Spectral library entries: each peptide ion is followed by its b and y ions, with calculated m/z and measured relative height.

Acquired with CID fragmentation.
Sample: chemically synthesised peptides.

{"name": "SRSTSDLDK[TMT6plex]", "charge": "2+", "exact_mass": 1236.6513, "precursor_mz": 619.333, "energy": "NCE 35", "data": [[244.140,2,"b2"],[331.172,4,"b3"],[360.210,1,"y4^2"],[374.185,1,"b7^2"],[376.276,82,"y1"],[403.727,2,"y5^2"],[432.220,4,"b4"],[454.250,12,"y6^2"],[491.303,18,"y2"],[497.766,3,"y7^2"],[519.252,4,"b5"],[575.817,7,"y8^2"],[604.387,100,"y3"],[634.279,73,"b6"],[719.414,7,"y4"],[747.363,4,"b7"],[806.446,7,"y5"],[862.390,56,"b8"],[907.493,6,"y6"],[994.525,12,"y7"]]}

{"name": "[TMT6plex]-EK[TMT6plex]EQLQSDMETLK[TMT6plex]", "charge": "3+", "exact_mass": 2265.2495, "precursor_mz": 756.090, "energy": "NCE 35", "data": [[359.213,4,"b1"],[376.276,16,"y1"],[423.260,7,"b3^2"],[487.290,16,"b4^2"],[489.360,5,"y2"],[543.832,12,"b5^2"],[590.407,23,"y3"],[607.861,19,"b6^2"],[651.377,6,"b7^2"],[708.890,100,"b8^2"],[716.471,5,"b2"],[719.450,19,"y4"],[774.411,9,"b9^2"],[838.932,22,"b10^2"],[845.513,2,"b3"],[850.491,22,"y5"],[889.456,13,"b11^2"],[945.998,5,"b12^2"],[954.529,8,"y12^2"],[965.518,4,"y6"],[973.572,3,"b4"],[1052.550,10,"y7"],[1086.656,1,"b5"],[1180.608,2,"y8"],[1293.692,3,"y9"],[1421.751,2,"y10"]]}

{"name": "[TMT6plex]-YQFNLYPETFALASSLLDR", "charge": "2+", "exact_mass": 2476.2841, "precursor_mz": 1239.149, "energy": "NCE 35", "data": [[393.234,6,"b1"],[473.272,1,"y9^2"],[516.314,2,"y4"],[521.292,14,"b2"],[603.346,3,"y5"],[668.361,13,"b3"],[690.378,6,"y6"],[761.415,8,"y7"],[782.403,39,"b4"],[874.499,7,"y8"],[895.488,61,"b5"],[945.536,8,"y9"],[1058.551,82,"b6"],[1092.605,6,"y10"],[1155.604,2,"b7"],[1193.652,16,"y11"],[1284.646,8,"b8"],[1322.695,3,"y12"],[1385.694,6,"b9"],[1419.748,100,"y13"],[1532.762,4,"b10"],[1582.811,36,"y14"],[1603.799,5,"b11"],[1695.895,12,"y15"],[1716.883,7,"b12"],[1787.921,4,"b13"],[1809.938,10,"y16"],[1874.953,1,"b14"],[1957.007,7,"y17"]]}

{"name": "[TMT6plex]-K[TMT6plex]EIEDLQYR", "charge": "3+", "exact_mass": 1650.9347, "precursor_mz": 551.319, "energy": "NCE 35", "data": [[175.119,6,"y1"],[294.218,7,"b1^2"],[338.182,3,"y2"],[358.739,46,"b2^2"],[415.281,13,"b3^2"],[466.241,6,"y3"],[479.802,25,"b4^2"],[537.316,100,"b5^2"],[579.325,87,"y4"],[587.428,1,"b1"],[593.858,18,"b6^2"],[657.887,78,"b7^2"],[694.352,11,"y5"],[716.471,3,"b2"],[739.419,21,"b8^2"],[823.394,10,"y6"],[936.479,10,"y7"],[1065.521,4,"y8"],[1186.708,1,"b6"]]}

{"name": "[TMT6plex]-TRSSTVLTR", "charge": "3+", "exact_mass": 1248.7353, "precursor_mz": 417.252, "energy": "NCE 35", "data": [[175.119,52,"y1"],[195.129,2,"y3^2"],[244.163,27,"b2^2"],[276.167,15,"y2"],[287.679,15,"b3^2"],[295.187,5,"y5^2"],[331.218,12,"b1"],[338.703,10,"y6^2"],[381.719,40,"b5^2"],[382.219,12,"y7^2"],[389.251,100,"y3"],[431.253,38,"b6^2"],[487.319,50,"b2"],[488.319,77,"y4"],[538.319,83,"b8^2"],[574.351,5,"b3"],[589.367,18,"y5"],[676.399,18,"y6"],[763.431,8,"y7"],[861.499,5,"b6"]]}

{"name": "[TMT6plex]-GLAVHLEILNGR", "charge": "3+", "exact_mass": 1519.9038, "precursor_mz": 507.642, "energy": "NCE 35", "data": [[175.119,12,"y1"],[230.137,3,"y4^2"],[232.140,4,"y2"],[346.183,12,"y3"],[354.224,100,"b5^2"],[400.276,3,"b2"],[407.743,3,"y7^2"],[410.766,39,"b6^2"],[459.267,26,"y4"],[471.313,17,"b3"],[475.287,81,"b7^2"],[476.272,33,"y8^2"],[525.806,2,"y9^2"],[531.829,17,"b8^2"],[561.325,8,"y10^2"],[570.381,90,"b4"],[572.352,41,"y5"],[588.371,7,"b9^2"],[617.867,31,"y11^2"],[645.393,13,"b10^2"],[673.903,16,"b11^2"],[701.394,67,"y6"],[707.440,12,"b5"],[814.478,44,"y7"],[951.537,2,"y8"]]}

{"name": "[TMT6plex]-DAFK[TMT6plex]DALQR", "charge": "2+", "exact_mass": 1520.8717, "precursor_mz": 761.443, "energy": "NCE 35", "data": [[345.197,7,"b1"],[416.234,3,"b2"],[480.295,1,"y6^2"],[487.299,64,"y4"],[518.297,9,"b5^2"],[553.830,4,"y7^2"],[563.303,1,"b3"],[589.348,100,"y8^2"],[602.326,5,"y5"],[610.358,4,"b7^2"],[674.387,12,"b8^2"],[920.561,5,"b4"],[959.584,2,"y6"],[1035.588,73,"b5"],[1106.625,4,"b6"],[1177.689,8,"y8"],[1219.709,3,"b7"],[1347.767,10,"b8"]]}

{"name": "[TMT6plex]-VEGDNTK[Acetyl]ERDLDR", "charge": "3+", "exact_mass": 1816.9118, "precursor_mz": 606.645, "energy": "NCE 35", "data": [[175.119,14,"y1"],[290.146,3,"y2"],[329.239,13,"b1"],[337.683,11,"y5^2"],[402.204,2,"y6^2"],[403.230,51,"y3"],[458.281,17,"b2"],[487.257,3,"y7^2"],[508.267,1,"b7^2"],[515.303,4,"b3"],[518.257,11,"y4"],[537.781,3,"y8^2"],[572.788,2,"b8^2"],[594.802,57,"y9^2"],[630.330,100,"b4"],[650.838,4,"b9^2"],[674.358,3,"y5"],[680.826,24,"y11^2"],[708.352,50,"b10^2"],[744.373,15,"b5"],[745.348,28,"y12^2"],[764.894,5,"b11^2"],[803.401,1,"y6"],[845.420,13,"b6"],[1015.526,17,"b7"],[1144.568,6,"b8"],[1188.597,2,"y9"]]}

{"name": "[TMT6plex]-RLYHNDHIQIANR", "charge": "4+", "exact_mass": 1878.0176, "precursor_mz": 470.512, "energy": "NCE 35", "data": [[175.119,3,"y1"],[289.162,3,"y2"],[301.174,1,"y5^2"],[331.713,7,"b3^2"],[343.521,2,"b6^3"],[357.716,8,"y6^2"],[360.199,13,"y3"],[386.271,2,"b1"],[389.207,20,"b7^3"],[400.242,2,"b4^2"],[406.543,2,"y10^3"],[426.246,5,"y7^2"],[426.902,15,"b8^3"],[457.264,4,"b5^2"],[460.897,10,"y11^3"],[473.283,2,"y4"],[483.759,2,"y8^2"],[498.592,3,"y12^3"],[499.355,12,"b2"],[514.777,32,"b6^2"],[530.962,23,"b11^3"],[540.781,2,"y9^2"],[583.307,100,"b7^2"],[601.342,26,"y5"],[609.310,1,"y10^2"],[639.849,13,"b8^2"],[714.426,2,"y6"]]}